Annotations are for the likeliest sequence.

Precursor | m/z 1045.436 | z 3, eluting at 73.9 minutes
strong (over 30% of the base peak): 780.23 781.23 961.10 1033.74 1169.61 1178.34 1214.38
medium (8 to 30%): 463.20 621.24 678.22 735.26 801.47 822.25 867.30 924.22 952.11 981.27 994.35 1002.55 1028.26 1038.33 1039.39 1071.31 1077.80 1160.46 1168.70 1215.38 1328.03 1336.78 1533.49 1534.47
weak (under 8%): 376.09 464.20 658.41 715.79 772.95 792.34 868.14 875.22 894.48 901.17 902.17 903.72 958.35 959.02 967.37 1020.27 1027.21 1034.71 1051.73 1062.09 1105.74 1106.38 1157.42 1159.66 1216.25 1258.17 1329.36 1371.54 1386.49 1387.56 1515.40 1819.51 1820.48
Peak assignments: y4 = 376.09 | y5 +S = 463.20 | y8 +PGY = 780.23 | y9 +S = 867.30 | y10 +G = 924.22 | y11 +G = 981.27 | y12 +G = 1038.33 | y15(2+) +GGY = 658.41 | y16(2+) +D = 715.79 | y17(2+) +N = 772.95 | y18(2+) +G = 801.47 | y19(2+) +F = 875.22 | y20(2+) +G = 903.72 | y21(2+) +N(deam) = 961.10 | y23(2+) +GY = 1071.31 | b5 = 621.24 | b6 +G = 678.22 | b7 +G = 735.26 | b8 +S = 822.25 | b10 +GD = 994.35 | b12 +GY = 1214.38 | b13 +N(deam) = 1329.36 | b14 +G = 1386.49 | b15 +F = 1533.49 | b18 +GND = 1819.51 | b20(2+) +GG = 967.37 | b22(2+) +YG = 1077.80 | b23(2+) +G = 1105.74 | b25(2+) +GS = 1178.34 | b28(2+) +PGY = 1336.78 | y12-H2O = 1020.27 | y18-H2O(2+) = 792.34 | b18-H2O(2+) = 901.17 | b20-H2O(2+) = 958.35 | y21-H2O(2+) or y21-NH3(2+) = 952.11 | b28-NH3(2+) or b28-H2O(2+) = 1328.03 | y5 iso1 = 464.20 | y8 iso1 = 781.23 | y9 iso1 = 868.14 | y12 iso1 = 1039.39 | b12 iso1 = 1215.38 | b15 iso1 = 1534.47 | b18 iso1 = 1820.48
Proposed sequence: (tmt)-GGGGYGGSGDGYN(deam)GFGNDGGYGGGSPGYSGGSR
How sure: 85%
Could also be: something unlisted (15%)
Mods: a TMT 6/10/11-plex tag on the N-terminus and deamidation on N13; Theoretical neutral mass: 3133.2873 Da; Explained intensity: 75%; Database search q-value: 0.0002; Protein's organism: Mus musculus; Order not fixed by the main ion series: G1-Y5, G9-D10, G11-Y12, P26-Y28, G30-R33

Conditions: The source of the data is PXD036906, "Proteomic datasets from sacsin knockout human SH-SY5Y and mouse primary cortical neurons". Sample organism: Mus musculus. Proteins were subjected to digestion with trypsin. Frag. method: CID. MS2 resolution: low (0.5 m/z tolerance).